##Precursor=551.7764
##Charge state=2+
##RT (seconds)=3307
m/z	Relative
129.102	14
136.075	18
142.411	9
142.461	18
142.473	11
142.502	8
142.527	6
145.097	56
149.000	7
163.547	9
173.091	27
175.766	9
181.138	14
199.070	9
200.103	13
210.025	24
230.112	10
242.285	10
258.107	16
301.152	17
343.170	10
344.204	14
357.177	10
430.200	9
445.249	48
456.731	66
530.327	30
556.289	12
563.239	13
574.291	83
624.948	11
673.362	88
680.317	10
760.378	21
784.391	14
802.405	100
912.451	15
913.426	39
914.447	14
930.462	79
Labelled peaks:
181.138 y1
344.204 y2
445.249 y3
574.291 y4
673.362 y5
802.405 y6
930.462 y7
173.091 b2
301.152 b3
430.200 b4
556.289 y4-18
784.391 y6-18
912.451 y7-18
913.426 y7-17
456.731 y7-18^2
145.097 a2
200.103 internal-AQ
230.112 internal-QE-28
258.107 internal-QE
357.177 internal-QEV
136.075 imm. Y
Leading candidate: TAQEVETYR(+6)
How sure: very high
Molecular formula: C40[13C]6H73N13O18; Monoisotopic mass: 1101.5398 Da; Cleavages seen: 7 of 8; Protein's organism: Homo sapiens; Precursor neutral mass: 1101.538 Da

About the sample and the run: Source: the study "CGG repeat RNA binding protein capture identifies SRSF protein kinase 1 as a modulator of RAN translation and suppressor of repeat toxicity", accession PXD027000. The sample was prepared from Homo sapiens. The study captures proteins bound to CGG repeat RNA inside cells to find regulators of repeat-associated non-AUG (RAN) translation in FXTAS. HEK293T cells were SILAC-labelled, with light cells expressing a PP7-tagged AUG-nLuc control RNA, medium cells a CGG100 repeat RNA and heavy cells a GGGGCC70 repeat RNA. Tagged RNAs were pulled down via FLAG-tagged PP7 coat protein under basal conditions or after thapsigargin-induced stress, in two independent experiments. Recorded for this sample: strain: HEK293T; material: cells; extract: FLAG pull-down of PP7-tagged RNA. Protein cleavage by trypsin. These are HCD spectra acquired on Orbitrap Fusion.